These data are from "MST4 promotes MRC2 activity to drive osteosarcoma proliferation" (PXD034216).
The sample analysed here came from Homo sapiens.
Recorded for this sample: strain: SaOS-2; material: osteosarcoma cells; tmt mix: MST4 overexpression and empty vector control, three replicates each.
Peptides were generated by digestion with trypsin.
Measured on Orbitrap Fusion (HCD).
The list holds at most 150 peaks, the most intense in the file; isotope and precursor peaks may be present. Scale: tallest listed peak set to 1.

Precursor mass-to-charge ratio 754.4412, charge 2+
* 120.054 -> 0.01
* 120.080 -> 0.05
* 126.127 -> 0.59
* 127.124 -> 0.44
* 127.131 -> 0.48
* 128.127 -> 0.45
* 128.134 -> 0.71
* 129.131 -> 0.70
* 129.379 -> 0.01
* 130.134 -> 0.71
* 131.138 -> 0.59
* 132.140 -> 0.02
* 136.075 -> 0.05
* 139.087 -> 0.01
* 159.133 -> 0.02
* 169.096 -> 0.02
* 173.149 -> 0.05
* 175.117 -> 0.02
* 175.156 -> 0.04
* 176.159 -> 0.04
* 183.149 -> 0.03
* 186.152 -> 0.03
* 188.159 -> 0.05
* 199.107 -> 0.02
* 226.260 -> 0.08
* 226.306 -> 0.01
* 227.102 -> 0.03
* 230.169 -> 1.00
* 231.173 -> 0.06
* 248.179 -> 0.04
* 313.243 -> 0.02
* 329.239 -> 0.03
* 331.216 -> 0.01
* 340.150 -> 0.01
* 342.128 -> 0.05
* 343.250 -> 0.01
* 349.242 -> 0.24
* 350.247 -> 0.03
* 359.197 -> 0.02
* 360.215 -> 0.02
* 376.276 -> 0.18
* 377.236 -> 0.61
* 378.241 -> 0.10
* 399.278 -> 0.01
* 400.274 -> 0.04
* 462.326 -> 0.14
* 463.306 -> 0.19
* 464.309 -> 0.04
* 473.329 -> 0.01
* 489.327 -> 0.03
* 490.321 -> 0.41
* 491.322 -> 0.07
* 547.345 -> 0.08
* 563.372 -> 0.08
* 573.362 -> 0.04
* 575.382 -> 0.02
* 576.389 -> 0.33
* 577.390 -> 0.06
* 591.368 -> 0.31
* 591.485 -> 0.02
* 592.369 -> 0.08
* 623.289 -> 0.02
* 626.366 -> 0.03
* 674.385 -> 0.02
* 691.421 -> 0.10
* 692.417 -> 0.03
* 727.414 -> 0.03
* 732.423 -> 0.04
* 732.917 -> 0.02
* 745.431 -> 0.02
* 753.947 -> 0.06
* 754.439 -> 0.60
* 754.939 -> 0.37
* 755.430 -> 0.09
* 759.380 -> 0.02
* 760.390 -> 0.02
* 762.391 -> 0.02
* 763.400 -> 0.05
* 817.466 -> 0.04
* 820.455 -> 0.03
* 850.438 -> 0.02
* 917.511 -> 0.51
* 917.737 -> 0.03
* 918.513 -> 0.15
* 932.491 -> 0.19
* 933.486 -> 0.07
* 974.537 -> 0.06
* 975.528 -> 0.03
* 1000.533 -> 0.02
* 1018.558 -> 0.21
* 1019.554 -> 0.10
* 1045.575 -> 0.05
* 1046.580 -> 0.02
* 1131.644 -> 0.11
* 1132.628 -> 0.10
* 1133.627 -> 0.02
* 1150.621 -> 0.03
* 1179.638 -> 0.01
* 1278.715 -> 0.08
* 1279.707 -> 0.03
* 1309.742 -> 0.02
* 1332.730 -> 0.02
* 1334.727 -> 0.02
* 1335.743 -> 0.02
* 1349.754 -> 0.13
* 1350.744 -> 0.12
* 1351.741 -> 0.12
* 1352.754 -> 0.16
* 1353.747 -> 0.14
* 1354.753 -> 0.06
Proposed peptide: (+229.16)-FITPEDLSK(+229.16)
Probability correct: 0.99
Mass error: -1.4 ppm
Share of listed intensity explained: 81%
Backbone bonds with an ion: 8 of 8
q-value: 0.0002
Source protein: Heat shock 70 kDa protein 4L (HSPA4L, O95757)
Organism: Homo sapiens
Observed mass: 1506.868 Da
Annotated peaks:
376.276	y1
463.306	y2
576.389	y3
691.421	y4
820.455	y5
917.511	y6
1018.558	y7
1131.644	y8
377.236	b1
490.321	b2
591.368	b3
817.466	b5
932.491	b6
1045.575	b7
674.385	y4-NH3
573.362	b3-H2O
349.242	a1
462.326	a2
563.372	a3
745.431	precursor-H2O++
754.439	precursor++
199.107	internal TP
227.102	internal PE
342.128	internal PED
120.080	imm(F)
230.169	cleaved tag
126.127	reporter ion
127.124	reporter ion
127.131	reporter ion
128.127	reporter ion
128.134	reporter ion
129.131	reporter ion
130.134	reporter ion
131.138	reporter ion
132.140	reporter ion 13C
231.173	cleaved tag 13C
350.247	a1 13C
378.241	b1 13C
464.309	y2 13C
491.322	b2 13C
577.390	y3 13C
592.369	b3 13C
754.939	precursor++ 13C
918.513	y6 13C
1019.554	y7 13C
1046.580	b7 13C